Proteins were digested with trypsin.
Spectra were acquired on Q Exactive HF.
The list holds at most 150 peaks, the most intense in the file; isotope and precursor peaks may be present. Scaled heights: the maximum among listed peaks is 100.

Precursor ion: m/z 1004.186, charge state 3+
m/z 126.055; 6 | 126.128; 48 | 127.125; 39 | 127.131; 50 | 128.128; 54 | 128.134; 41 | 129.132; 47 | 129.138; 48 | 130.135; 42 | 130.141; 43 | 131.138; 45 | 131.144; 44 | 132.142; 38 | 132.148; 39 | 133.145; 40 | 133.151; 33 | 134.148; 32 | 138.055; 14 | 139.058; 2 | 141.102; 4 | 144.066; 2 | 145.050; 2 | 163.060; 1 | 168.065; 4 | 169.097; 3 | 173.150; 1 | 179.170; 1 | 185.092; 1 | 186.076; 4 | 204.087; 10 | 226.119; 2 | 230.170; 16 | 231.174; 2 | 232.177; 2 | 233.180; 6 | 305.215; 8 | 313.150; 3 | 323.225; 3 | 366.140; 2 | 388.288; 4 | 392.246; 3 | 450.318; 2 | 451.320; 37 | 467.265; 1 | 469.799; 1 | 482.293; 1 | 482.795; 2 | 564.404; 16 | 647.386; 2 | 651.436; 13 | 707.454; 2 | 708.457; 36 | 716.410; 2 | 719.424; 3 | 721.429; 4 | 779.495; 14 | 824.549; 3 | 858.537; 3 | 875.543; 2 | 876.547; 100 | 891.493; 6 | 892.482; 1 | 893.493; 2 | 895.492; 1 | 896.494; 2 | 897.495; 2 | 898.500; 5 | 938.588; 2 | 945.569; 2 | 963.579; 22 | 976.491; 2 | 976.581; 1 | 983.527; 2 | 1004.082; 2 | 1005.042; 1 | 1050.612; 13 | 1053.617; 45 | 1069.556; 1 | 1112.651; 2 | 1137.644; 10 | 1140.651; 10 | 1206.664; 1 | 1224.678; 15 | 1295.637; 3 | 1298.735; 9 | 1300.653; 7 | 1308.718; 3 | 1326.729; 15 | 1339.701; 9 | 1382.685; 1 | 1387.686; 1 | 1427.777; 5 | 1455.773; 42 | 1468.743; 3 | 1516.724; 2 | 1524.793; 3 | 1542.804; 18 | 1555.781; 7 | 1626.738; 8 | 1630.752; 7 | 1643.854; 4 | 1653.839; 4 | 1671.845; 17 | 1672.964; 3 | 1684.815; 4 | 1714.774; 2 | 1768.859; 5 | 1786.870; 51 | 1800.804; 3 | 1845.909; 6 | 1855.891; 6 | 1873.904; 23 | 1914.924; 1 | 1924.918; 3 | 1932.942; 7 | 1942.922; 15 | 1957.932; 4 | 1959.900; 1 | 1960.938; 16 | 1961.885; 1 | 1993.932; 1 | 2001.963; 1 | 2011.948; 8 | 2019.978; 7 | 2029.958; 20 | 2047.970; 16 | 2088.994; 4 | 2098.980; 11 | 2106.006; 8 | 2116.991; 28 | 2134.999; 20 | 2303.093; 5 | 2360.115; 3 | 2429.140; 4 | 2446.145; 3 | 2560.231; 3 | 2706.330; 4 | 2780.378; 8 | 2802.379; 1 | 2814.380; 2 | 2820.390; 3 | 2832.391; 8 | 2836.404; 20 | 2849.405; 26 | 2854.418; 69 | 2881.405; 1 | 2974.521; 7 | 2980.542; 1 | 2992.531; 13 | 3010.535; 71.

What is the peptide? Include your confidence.
(tmtpro)-SK(tmtpro)NDSWESEDSSSSPAGSLK(tmtpro)
Posterior probability: 99%

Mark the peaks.
ion	m/z
reporter	126.128
reporter	127.125
reporter	127.131
reporter	128.128
reporter	128.134
reporter	129.132
reporter	129.138
reporter	130.135
reporter	130.141
reporter	131.138
reporter	131.144
reporter	132.142
reporter	132.148
reporter	133.145
reporter	133.151
reporter	134.148
int(PA-28)	141.102
int(PA)	169.097
int(SP)	185.092
int(PAG)	226.119
intact tag	305.215
int(SPAG)	313.150
b1	392.246
y1	451.320
b3^2+	469.799
y7^2+	482.293
y7^2+ 13C	482.795
y2	564.404
y3	651.436
y4	708.457
y5	779.495
b2	824.549
y6-18	858.537
y6	876.547
b3	938.588
y7-18	945.569
y7	963.579
y8	1050.612
b4	1053.617
a5	1112.651
y9	1137.644
b5	1140.651
y10-18	1206.664
y10	1224.678
a6	1298.735
b6-18	1308.718
b6	1326.729
y11	1339.701
a7	1427.777
b7	1455.773
y12	1468.743
b8-18	1524.793
b8	1542.804
y13	1555.781
a9	1643.854
b9-18	1653.839
b9	1671.845
y14	1684.815
b10-18	1768.859
b10	1786.870
a11	1845.909
b11-18	1855.891
b11	1873.904
a12	1932.942
b12-18	1942.922
y16	1957.932
b12	1960.938
a13	2019.978
b13-18	2029.958
b13	2047.970
b14-18	2116.991
b14	2134.999
b16	2303.093
b17	2360.115
b18-18	2429.140
b19	2560.231
precursor	3010.535

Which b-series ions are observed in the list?
b1, b2, b3, b4, b5, b6, b7, b8, b9, b10, b11, b12, b13, b14, b16, b17 and b19.

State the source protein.
Similar to human chromosome 8 open reading frame 34 (C5h8orf34, D3ZPH6), residues 210 to 229.